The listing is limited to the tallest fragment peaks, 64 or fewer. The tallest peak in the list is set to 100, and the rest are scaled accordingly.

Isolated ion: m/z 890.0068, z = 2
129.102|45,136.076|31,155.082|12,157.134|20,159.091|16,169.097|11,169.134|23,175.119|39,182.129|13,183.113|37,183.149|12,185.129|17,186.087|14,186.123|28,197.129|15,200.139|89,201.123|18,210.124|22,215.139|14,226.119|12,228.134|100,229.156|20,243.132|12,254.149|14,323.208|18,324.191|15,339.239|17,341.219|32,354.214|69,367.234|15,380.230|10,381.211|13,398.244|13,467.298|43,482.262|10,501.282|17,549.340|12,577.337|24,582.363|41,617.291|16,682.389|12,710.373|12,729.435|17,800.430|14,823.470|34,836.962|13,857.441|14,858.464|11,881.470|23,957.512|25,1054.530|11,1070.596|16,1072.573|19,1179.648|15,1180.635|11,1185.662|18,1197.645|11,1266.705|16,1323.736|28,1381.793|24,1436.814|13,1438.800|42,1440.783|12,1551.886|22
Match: QVIGPVLDVEFPAGKLP - 99%
Mods: none
Mass error: +0.7 ppm
Intensity explained: 63%
Backbone bonds with an ion: 9 of 16
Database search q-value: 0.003
Neutral mass: 1777.999 Da
Fragment assignments: int GP = 155.08, int PA = 169.10, int PV-CO = 169.13, int GK = 186.12, int PV = 197.13, a2 = 200.14, b2-H2O = 210.12, int PAG = 226.12, b2 = 228.13, y2 = 229.16, int GPV = 254.15, b3-H2O = 323.21, b3-NH3 = 324.19, y3-H2O = 339.24, b3 = 341.22, int PAGK = 354.21, int VIGP = 367.23, b4-H2O = 380.23, b4-NH3 = 381.21, b4 = 398.24, int PAGKL = 467.30, b6-NH3 = 577.34, y6 = 582.36, y13-H2O²⁺ = 682.39, y7 = 729.44, b16-H2O²⁺ = 823.47, y8 = 858.46, y10 = 1072.57, b11-H2O = 1179.65, b11-NH3 = 1180.64, y11 = 1185.66, b11 = 1197.65, y12-H2O = 1266.71, y13 = 1381.79, y14 = 1438.80, y15 = 1551.89

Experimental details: Experimental condition: organism: Synechococcus; treatment: cyanophage infection. Cleavage enzyme: trypsin. Measured on Q Exactive (HCD).